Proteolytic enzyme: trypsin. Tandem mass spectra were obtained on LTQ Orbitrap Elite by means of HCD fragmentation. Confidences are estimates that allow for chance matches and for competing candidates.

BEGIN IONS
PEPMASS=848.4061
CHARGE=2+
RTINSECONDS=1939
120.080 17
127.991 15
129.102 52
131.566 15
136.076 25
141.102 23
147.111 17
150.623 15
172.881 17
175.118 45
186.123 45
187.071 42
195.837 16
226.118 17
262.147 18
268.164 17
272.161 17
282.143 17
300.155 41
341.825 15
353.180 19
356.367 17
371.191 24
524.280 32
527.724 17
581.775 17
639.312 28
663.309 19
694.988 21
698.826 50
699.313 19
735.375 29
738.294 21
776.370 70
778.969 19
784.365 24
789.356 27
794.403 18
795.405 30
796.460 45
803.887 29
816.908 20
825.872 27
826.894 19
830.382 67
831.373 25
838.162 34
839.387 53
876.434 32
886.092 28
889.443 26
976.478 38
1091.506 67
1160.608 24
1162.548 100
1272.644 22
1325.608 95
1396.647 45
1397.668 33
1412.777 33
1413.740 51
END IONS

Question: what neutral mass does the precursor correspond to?
1694.798 Da; that is (m/z − 1.00728) times 2.

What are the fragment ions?
immonium Y 136.076, y1 175.118, b2 187.071, y2 262.147, a3 272.161, b3-H2O 282.143, b3 300.155, b4-H2O 353.180, b4 371.191, y4 524.280, y10^2 581.775, y5 639.312, y11^2 663.309, y12^2 698.826, y6 776.370, prec-H2O^2 839.387, y7 889.443, y8 976.478, y9 1091.506, y10 1162.548, y11 1325.608, y12 1396.647

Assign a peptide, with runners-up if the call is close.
{"EGIAYADSIHDYVSR": "99%"}

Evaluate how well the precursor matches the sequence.
Against the calculated m/z of 848.4023, the error is +4.5 ppm.

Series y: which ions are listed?
y1, y2, y4, y5, y6, y7, y8, y9, y10, y11 and y12.

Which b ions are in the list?
b2, b3 and b4.

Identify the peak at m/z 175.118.
The ion at m/z 175.118 is y1, corresponding to the last residue (R), charge 1+.